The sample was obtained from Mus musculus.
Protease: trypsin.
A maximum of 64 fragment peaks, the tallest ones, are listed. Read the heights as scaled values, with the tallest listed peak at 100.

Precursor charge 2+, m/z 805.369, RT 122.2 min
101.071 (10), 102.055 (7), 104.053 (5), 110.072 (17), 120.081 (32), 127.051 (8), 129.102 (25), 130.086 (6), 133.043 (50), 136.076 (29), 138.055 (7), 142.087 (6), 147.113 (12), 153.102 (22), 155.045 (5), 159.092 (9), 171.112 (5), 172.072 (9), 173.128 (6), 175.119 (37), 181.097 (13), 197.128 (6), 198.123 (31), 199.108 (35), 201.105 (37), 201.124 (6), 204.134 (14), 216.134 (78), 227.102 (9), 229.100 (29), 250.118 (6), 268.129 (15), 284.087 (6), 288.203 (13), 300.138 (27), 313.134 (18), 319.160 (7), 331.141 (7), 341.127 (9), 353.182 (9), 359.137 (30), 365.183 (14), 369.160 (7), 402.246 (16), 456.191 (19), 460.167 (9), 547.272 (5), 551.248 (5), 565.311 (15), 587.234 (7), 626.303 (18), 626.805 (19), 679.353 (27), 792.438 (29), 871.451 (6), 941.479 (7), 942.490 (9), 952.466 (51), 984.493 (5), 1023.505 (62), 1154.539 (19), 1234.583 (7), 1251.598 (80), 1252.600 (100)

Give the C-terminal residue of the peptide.
The residue is arginine (R).

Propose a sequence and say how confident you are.
[+27.9949]-LGC[+57.0215]PMAC[+57.0215]LNYNIR
Estimated confidence: 0.85
Also possible: something else (0.15)

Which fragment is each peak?
y1+ 175.119, y2+ 288.203, y3+ 402.246, y4+ 565.311, y5+ 679.353, y6+ 792.438, y7+ 952.466, y8+ 1023.505, y9+ 1154.539, y10+ 1251.598, y10++ 626.303, b1+ 142.087, b2+ 199.108, b3+ 359.137, b4+ 456.191, b5+ 587.234, b2-H2O+ 181.097, b3-H2O+ 341.127, a2+ 171.112, a3+ 331.141, int. PM-CO 201.105, int. PM 229.100, int. PMA 300.138, int. C[+57.0215]PMA 460.167, imm(M) 104.053, imm(C(cam)) 133.043, imm(Y) 136.076, y10++ 13C 626.805, y10+ 13C 1252.600

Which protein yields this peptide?
Long-chain fatty acid transport protein 2 (Slc27a2, O35488), residues 127 to 139.

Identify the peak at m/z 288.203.
m/z 288.203: y2+, the last 2 residues (IR), charge 1+.

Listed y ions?
y1, y2, y3, y4, y5, y6, y7, y8, y9 and y10.

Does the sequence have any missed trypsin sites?
No missed cleavages.